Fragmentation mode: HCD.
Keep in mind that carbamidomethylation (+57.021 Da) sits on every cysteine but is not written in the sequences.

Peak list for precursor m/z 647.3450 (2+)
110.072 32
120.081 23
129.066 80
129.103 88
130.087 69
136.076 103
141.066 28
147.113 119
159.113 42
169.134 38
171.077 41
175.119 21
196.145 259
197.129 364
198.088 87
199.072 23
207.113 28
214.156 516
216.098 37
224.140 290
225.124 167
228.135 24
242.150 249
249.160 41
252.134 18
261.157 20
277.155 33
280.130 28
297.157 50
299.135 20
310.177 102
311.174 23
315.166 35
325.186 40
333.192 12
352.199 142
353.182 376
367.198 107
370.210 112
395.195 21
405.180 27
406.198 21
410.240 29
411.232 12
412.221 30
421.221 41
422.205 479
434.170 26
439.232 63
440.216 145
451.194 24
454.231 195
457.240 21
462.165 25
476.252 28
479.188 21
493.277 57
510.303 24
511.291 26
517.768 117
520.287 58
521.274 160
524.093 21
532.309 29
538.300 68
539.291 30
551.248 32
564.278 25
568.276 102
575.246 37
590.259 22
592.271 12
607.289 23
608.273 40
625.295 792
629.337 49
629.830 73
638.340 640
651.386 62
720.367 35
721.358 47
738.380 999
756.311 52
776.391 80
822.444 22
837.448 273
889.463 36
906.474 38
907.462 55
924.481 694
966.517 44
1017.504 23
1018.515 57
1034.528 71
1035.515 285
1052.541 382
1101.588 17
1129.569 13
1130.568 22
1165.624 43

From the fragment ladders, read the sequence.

The neutral mass is 1292.675 Da for the 2+ precursor at m/z 647.3450.

The y ladder begins at 19.018 (water plus a proton) and is read from the C-terminus:
y1 147.113: +128.095 = K
y2 310.177: +163.064 = Y
y3 367.198: +57.021 = G
y4 454.231: +87.033 = S
y5 568.276: +114.045 = N
y6 625.295: +57.019 = G
y7 738.380: +113.085 = L/I
y8 837.448: +99.068 = V
y9 924.481: +87.033 = S
y10 1052.541: +128.060 = Q
y11 1165.624: +113.083 = L/I
Subtract the last y ion from the whole peptide (MH+): 128.06 = Q

b series, N-terminal end first, starting from the mass of a proton (1.007):
b2 242.150: +241.143 = a gap consistent with L/I + Q
b3 370.210: +128.060 = Q
b4 457.240: +87.030 = S

Match: QLQSVLGNSGYK, calculated mass 1292.672 Da. The mass differences alone cannot distinguish L from I.

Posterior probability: 99%
What each peak is: {"147.113": "y1+", "310.177": "y2+", "367.198": "y3+", "454.231": "y4+", "568.276": "y5+", "625.295": "y6+", "738.380": "y7+", "837.448": "y8+", "924.481": "y9+", "1052.541": "y10+", "1165.624": "y11+", "242.150": "b2+", "370.210": "b3+", "457.240": "b4+", "129.103": "y1-H2O+", "130.087": "y1-NH3+", "551.248": "y5-NH3+", "607.289": "y6-H2O+", "608.273": "y6-NH3+", "720.367": "y7-H2O+", "721.358": "y7-NH3+", "906.474": "y9-H2O+", "907.462": "y9-NH3+", "1034.528": "y10-H2O+", "1035.515": "y10-NH3+", "517.768": "y10-H2O++", "224.140": "b2-H2O+", "225.124": "b2-NH3+", "352.199": "b3-H2O+", "353.182": "b3-NH3+", "439.232": "b4-H2O+", "440.216": "b4-NH3+", "538.300": "b5-H2O+", "651.386": "b6-H2O+", "822.444": "b8-H2O+", "1129.569": "b11-H2O+", "214.156": "a2+", "638.340": "prec-H2O++", "198.088": "int QS-H2O", "216.098": "int QS", "297.157": "int QSV-H2O", "315.166": "int QSV", "136.076": "immonium Y"}